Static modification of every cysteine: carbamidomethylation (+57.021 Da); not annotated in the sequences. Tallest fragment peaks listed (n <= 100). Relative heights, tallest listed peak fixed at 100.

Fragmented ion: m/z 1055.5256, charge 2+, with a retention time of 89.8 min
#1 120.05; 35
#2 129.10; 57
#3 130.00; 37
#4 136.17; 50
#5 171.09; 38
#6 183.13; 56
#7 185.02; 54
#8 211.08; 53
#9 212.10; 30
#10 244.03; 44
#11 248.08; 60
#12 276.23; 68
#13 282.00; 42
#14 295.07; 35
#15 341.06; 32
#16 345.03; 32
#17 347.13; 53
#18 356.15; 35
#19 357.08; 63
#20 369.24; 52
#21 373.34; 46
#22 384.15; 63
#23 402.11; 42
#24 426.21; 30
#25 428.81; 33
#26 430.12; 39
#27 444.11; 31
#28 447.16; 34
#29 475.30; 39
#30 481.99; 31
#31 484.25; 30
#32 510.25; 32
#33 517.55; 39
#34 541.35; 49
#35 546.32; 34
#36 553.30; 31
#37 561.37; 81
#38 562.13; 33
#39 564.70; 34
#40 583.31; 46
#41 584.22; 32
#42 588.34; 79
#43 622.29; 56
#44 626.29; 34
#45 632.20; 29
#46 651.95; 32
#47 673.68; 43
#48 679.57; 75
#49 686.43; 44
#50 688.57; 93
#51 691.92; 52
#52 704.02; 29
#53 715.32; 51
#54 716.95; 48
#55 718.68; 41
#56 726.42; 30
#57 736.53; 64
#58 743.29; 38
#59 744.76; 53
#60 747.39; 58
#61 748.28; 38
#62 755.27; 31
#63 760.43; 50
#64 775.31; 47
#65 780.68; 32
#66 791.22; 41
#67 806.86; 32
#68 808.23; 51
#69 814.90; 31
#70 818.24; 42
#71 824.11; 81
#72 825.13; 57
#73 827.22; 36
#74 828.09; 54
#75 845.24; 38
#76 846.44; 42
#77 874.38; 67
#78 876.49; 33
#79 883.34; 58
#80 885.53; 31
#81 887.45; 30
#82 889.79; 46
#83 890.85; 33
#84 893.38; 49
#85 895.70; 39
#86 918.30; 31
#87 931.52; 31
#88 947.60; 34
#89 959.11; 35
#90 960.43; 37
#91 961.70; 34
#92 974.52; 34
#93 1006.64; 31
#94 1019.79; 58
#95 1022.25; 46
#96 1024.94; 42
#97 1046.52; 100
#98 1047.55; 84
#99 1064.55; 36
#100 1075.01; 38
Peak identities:
y2 +TK	248.08
y3 +V	347.13
y4 +Q	475.30
y5 +F	622.29
y9	1064.55
b5	561.37
b6 +A	632.20
b7 +D	747.39
b8 +V	846.44
immonium F	120.05
Top candidate: MRTGDADVAEIDTLFQVTK
Confidence: confident, 98%
Modified residues: none; Chemical formula: C90H148N24O32S; Monoisotopic mass: 2109.0412 Da; Precursor error: -2.2 ppm; Matched intensity: 11%; Backbone bonds with an ion: 9 of 18; Precursor neutral mass: 2109.037 Da

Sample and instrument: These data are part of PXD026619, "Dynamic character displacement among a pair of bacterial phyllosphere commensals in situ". Species listed for the study: Rhizobium sp. Leaf68 and Sphingomonas sp. Leaf257. Proteolysis: trypsin. Which instrument and fragmentation? Orbitrap Fusion and HCD. The fragment scans are low resolution (about ±0.5 m/z).